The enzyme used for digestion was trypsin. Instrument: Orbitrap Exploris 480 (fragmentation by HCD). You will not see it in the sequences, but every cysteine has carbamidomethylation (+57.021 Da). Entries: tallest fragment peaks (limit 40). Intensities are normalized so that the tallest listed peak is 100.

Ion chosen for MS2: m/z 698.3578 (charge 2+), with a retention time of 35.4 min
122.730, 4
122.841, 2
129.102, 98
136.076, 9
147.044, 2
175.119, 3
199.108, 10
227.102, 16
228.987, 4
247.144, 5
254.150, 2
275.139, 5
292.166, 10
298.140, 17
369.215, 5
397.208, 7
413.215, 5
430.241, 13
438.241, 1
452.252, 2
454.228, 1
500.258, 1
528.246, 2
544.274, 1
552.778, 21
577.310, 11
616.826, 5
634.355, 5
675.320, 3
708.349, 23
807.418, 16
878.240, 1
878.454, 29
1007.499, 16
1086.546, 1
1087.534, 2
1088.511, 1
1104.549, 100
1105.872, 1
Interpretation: YKPEAVMFPGTR
Assignment confidence: 99%
Modifications: none
Molecular formula: C64H98N16O17S
Monoisotopic mass: 1394.7017 Da
Explained intensity: 70%
Bond coverage: 9 of 11
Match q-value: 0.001
Order taken from the database: P9-T11
Identified fragments: 136.076 [imm(Y)], 175.119 [y1], 199.108 [internal PE-CO], 227.102 [internal PE], 275.139 [b2-NH3], 292.166 [b2], 298.140 [internal PEA], 397.208 [internal PEAV], 413.215 [y4-NH3], 430.241 [y4], 528.246 [internal PEAVM], 552.778 [y10(2+)], 577.310 [y5], 616.826 [y11(2+)], 675.320 [internal PEAVMF], 708.349 [y6], 807.418 [y7], 878.454 [y8], 1007.499 [y9], 1086.546 [y10-H2O], 1104.549 [y10]